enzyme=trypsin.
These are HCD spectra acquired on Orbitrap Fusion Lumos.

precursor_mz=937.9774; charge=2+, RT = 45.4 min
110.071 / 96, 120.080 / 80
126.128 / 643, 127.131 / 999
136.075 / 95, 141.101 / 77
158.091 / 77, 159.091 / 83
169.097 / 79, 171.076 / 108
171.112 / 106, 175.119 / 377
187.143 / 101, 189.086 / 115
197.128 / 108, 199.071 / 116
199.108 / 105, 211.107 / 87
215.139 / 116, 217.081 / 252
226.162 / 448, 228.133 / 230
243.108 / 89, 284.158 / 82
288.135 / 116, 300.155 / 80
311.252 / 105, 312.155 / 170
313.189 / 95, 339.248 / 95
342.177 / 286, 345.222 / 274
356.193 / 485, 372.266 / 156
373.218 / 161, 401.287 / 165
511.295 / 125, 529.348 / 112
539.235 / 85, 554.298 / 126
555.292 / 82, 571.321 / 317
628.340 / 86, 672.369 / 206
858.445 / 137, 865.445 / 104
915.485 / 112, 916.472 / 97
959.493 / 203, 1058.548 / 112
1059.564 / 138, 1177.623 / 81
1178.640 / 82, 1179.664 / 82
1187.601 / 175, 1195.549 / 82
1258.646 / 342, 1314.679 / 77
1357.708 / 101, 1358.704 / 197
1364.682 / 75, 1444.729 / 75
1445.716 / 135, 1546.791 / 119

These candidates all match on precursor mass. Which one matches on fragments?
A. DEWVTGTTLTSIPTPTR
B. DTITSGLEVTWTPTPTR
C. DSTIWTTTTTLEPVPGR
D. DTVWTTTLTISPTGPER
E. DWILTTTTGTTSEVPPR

Answer B: DTITSGLEVTWTPTPTR. Compare the matched b and y ions: 3 for A, 10 for B, 2 for C, 2 for D and 1 for E.

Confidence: 99%
Fragment annotation: y1 at 175.119 | y3 at 373.218 | y5 at 571.321 | y6 at 672.369 | y7 at 858.445 | y8 at 959.493 | y10 at 1187.601 | y12 at 1357.708 | y13 at 1444.729 | b2 at 217.081 | y1-NH3 at 158.091 | y3-NH3 at 356.193 | y5-NH3 at 554.298 | b2-H2O at 199.071 | b3-H2O at 312.155 | a2 at 189.086 | GLE internal at 300.155 | W immonium at 159.091